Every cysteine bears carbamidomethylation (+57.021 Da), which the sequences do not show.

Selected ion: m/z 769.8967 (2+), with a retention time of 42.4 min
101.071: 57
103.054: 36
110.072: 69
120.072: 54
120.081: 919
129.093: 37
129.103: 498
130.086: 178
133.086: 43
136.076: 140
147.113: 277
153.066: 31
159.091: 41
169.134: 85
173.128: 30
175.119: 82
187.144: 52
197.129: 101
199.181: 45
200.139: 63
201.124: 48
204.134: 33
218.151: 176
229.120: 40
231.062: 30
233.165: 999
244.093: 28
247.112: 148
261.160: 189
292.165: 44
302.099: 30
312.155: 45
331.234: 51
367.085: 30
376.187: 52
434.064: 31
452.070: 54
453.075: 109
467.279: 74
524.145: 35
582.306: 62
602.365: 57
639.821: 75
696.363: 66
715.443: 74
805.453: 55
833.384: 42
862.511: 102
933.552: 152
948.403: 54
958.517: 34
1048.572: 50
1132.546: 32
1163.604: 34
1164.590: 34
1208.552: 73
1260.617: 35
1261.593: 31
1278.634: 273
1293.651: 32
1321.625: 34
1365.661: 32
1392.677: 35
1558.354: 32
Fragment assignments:
147.113 → y_1
218.151 → y_2
331.234 → y_3
602.365 → y_5
715.443 → y_6
862.511 → y_7
933.552 → y_8
467.279 → y_8++
1048.572 → y_9
1163.604 → y_10
582.306 → y_10++
1278.634 → y_11
639.821 → y_11++
696.363 → y_12++
261.160 → b_2
376.187 → b_3
1208.552 → b_10
1392.677 → b_12
129.103 → y_1-H2O
130.086 → y_1-NH3
200.139 → y_2-H2O
201.124 → y_2-NH3
1260.617 → y_11-H2O
1261.593 → y_11-NH3
233.165 → a_2
229.120 → int. ID
231.062 → int. DD
302.099 → int. DDA
120.081 → immonium F
Suggested sequence: FIDDDAFIRDIAK, 0.99
PTMs: none
Elemental formula: C70H107N17O22
Calculated mass: 1537.7777 Da
Bond coverage: 11 of 12
Protein: Alpha-1,4 glucan phosphorylase (pygma, B5DG55)
Residues: 525-537
Observed mass: 1537.779 Da
Order not shown by the fragments: R9-D10

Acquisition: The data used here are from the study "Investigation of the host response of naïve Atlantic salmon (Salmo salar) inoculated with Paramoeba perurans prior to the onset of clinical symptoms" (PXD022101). Sample organism: Salmo salar. The sample: material: blood serum. Cleaved with trypsin. The instrument in this experiment was Q Exactive; ions were fragmented by HCD.